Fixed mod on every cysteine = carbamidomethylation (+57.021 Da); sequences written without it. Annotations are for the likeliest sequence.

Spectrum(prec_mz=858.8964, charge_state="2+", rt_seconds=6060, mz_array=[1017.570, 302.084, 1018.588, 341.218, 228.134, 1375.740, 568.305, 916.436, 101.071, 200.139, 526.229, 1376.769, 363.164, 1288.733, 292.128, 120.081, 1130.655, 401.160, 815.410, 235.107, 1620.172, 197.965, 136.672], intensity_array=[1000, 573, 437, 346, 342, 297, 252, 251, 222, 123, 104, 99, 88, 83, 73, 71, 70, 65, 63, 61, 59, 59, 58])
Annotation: y3 (401.160), y8 (916.436), b2 (235.107), b3 (363.164), b4 (526.229), imm(Q) (101.071), imm(F) (120.081)
Possible identities: {"SFQYFQPSFAIHMN": "90%"}
Calculated monoisotopic mass: 1715.7766 Da
Matched intensity: 18%
Bonds covered: 5 of 13
Precursor neutral mass: 1715.778 Da
Order not shown by the fragments: S1-F2, F5-Q6, P7-I11, H12-N14

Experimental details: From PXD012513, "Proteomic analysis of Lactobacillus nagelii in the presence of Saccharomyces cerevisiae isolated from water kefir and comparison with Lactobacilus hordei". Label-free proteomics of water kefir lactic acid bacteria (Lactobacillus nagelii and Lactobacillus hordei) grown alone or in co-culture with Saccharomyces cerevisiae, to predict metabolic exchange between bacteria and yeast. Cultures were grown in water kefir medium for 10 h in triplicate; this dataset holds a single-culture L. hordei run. Experimental condition: organism: Liquorilactobacillus hordei; strain: TMW 1.1822; material: whole culture cells; treatment: none (single culture); time: 10 hour; medium: water kefir medium. Digestion was done with trypsin. Note that the data were acquired on Q Exactive HF with HCD fragmentation.